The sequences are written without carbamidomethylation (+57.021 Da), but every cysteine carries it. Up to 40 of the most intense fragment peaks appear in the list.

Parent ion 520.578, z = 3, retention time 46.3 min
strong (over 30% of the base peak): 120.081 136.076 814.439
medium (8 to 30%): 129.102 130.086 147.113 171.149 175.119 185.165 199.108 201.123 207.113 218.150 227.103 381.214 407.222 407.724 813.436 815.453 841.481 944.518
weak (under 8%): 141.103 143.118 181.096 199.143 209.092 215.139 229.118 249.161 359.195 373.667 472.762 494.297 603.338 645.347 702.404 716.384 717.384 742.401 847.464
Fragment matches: 147.113 = y1 +K; 218.150 = y2 +A; 381.214 = y3 +Y; 494.297 = y4 +L; 129.102 = y1-H2O; 130.086 = y1-NH3; 201.123 = y2-NH3; 120.081 = F immonium; 136.076 = Y immonium
Candidate: YSFHDGMVELYAK [0.50] or FSFHDGM[Oxidation]VELYAK [0.35]
The fragments do not clearly separate these candidates.

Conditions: Digestion of the proteins employed trypsin. Tandem mass spectra were obtained on Orbitrap Exploris 480 by means of HCD fragmentation.